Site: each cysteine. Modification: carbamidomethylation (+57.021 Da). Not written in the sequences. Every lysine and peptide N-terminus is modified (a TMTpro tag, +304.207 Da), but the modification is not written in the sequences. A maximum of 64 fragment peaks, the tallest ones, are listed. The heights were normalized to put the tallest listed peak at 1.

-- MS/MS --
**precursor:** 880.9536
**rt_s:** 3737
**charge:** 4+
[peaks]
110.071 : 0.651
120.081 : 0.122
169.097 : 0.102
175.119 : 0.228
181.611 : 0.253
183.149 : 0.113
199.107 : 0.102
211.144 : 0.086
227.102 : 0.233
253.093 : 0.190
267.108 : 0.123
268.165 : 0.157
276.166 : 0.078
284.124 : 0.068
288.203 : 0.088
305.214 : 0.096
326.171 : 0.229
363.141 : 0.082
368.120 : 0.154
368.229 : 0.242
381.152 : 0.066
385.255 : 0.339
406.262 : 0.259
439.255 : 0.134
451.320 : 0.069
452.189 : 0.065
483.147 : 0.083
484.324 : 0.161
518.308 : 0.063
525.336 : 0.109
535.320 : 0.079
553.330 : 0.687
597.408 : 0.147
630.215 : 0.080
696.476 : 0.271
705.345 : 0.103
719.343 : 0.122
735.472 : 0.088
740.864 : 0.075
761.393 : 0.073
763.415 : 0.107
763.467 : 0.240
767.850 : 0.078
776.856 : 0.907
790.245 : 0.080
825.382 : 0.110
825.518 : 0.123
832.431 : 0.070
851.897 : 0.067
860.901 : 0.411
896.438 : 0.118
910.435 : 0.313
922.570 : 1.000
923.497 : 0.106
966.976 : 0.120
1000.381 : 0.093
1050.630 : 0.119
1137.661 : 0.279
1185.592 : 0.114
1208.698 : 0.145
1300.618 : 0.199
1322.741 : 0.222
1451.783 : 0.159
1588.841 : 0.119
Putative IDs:
1. TFPLCFDDHDPAVIHENASQPEVLVPIR | 99%
PTMs: only the fixed ones
Formula: C152[13C]7H243N39[15N]2O47S
Monoisotopic mass: 3519.7781 Da
Precursor mass error: +2.0 ppm
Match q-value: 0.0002
Protein's organism: Homo sapiens
Precursor neutral mass: 3519.785 Da
Assigned peaks:
- 110.071: imm. H
- 120.081: imm. F
- 169.097: internal-PA
- 175.119: y1
- 183.149: internal-PL-CO
- 199.107: internal-PE-CO
- 211.144: internal-PL
- 227.102: internal-PE
- 253.093: internal-DH
- 267.108: internal-HE
- 268.165: internal-PAV
- 284.124: internal-DPA
- 288.203: y2
- 305.214: tag ion
- 326.171: internal-PEV
- 363.141: internal-HEN-H2O
- 368.120: internal-DDH
- 368.229: y3-NH3
- 381.152: internal-HEN
- 385.255: y3
- 406.262: b1
- 439.255: internal-PEVL
- 452.189: internal-HENA
- 483.147: internal-DDHD
- 484.324: y4
- 518.308: internal-PAVIH
- 525.336: a2
- 535.320: b2-H2O
- 553.330: b2
- 597.408: y5
- 696.476: y6
- 719.343: b9^2
- 735.472: a4
- 763.467: b4
- 767.850: b10-H2O^2
- 776.856: b10^2
- 825.382: b11^2
- 825.518: y7
- 851.897: b12-H2O^2
- 860.901: b12^2
- 910.435: b13^2
- 922.570: y8
- 923.497: b5
- 966.976: b14^2
- 1050.630: y9
- 1137.661: y10
- 1185.592: b7
- 1208.698: y11
- 1300.618: b8
- 1322.741: y12
- 1451.783: y13
- 1588.841: y14

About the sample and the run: Organism(s): Homo sapiens. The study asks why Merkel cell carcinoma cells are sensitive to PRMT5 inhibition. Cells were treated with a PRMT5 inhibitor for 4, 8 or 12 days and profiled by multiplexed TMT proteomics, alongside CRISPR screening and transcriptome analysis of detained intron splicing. Sample details: material: Merkel cell carcinoma cells. The digesting enzyme was trypsin. Data were collected with HCD fragmentation on Orbitrap Eclipse.